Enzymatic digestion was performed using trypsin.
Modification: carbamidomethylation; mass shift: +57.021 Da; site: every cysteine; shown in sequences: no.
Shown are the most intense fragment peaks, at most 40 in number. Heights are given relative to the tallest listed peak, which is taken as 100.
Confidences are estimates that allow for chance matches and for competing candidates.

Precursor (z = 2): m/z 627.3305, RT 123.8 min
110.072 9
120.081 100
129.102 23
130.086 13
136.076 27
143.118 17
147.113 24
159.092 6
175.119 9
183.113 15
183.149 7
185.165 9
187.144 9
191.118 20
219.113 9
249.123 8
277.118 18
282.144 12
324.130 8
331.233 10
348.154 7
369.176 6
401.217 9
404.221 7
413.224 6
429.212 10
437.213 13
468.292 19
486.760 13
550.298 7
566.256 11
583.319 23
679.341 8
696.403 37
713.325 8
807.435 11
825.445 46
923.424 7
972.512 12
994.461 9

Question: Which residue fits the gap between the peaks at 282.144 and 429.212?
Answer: The distance between the peaks is 147.068, which fits the residue mass of phenylalanine (F), 147.068.

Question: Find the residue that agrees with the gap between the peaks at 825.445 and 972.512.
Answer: The two peaks differ by 147.067; this matches phenylalanine (F), residue mass 147.068.

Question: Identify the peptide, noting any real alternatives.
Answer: [Gln->pyro-Glu]-QVAFEIDHAIK
Assignment confidence: 0.99

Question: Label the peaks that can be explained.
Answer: 120.081 -> immonium F; 825.445 -> y7; 696.403 -> y6; 147.113 -> y1; 129.102 -> y1-18; 583.319 -> y5; 191.118 -> int AF-28; 468.292 -> y4; 277.118 -> int FE; 183.113 -> a2; 486.760 -> y8^2; 437.213 -> int IDHA; 130.086 -> y1-17; 972.512 -> y8; 282.144 -> b3; 807.435 -> y7-18; 331.233 -> y3; 429.212 -> b4; 401.217 -> a4; 110.072 -> immonium H; 219.113 -> int AF; 994.461 -> b9; 249.123 -> int FE-28; 324.130 -> int DHA; 348.154 -> int AFE; 404.221 -> y7-18^2; 923.424 -> b8; 413.224 -> y7^2

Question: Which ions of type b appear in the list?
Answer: b3, b4, b8 and b9.

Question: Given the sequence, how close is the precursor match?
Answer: The theoretical value, m/z 627.3299, yields a relative error of +1.0 ppm.